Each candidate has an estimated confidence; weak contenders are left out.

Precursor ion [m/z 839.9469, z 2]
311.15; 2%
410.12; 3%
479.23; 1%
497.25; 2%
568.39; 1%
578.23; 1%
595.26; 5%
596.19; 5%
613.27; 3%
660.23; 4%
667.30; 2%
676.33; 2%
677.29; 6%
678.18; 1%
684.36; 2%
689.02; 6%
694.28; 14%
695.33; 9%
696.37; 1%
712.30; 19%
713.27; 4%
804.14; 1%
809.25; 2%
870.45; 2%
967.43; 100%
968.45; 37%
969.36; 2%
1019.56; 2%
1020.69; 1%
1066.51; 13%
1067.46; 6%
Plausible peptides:
1. SGASPNVVPPISANVGGR (fairly high, 90%)
Molecular formula: C71H119N23O24 | Precursor mass error: -0.3 ppm | Matched intensity: 82% | Cleavages seen: 4 of 17 | Protein: RNA-binding protein (TCDM_02352, V5BM16) | Location: 203-220 | Observed mass: 1677.879 Da
Peak identities:
311.15; 2% "?"
410.12; 3% "?"
479.23; 1% "?"
497.25; 2% "?"
568.39; 1% "?"
578.23; 1% "?"
595.26; 5% "b7-18"
596.19; 5% "?"
613.27; 3% "b7"
660.23; 4% "y7"
667.30; 2% "?"
676.33; 2% "?"
677.29; 6% "?"
678.18; 1% "?"
684.36; 2% "a8"
689.02; 6% "y14^2+"
694.28; 14% "b8-18"
695.33; 9% "?"
696.37; 1% "?"
712.30; 19% "b8"
713.27; 4% "b8 isotope"
804.14; 1% "?"
809.25; 2% "?"
870.45; 2% "?"
967.43; 100% "y10"
968.45; 37% "y10 isotope"
969.36; 2% "?"
1019.56; 2% "?"
1020.69; 1% "?"
1066.51; 13% "y11"
1067.46; 6% "y11 isotope"

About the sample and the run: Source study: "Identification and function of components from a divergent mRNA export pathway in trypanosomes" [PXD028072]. Organism: Trypanosoma cruzi Dm28c. Experimental condition: strain: Dm28c; treatment: pull-down bait TcSub2. Proteins were digested with trypsin. Spectrometer: LTQ Orbitrap XL ETD. Fragment tolerance: 0.5 m/z.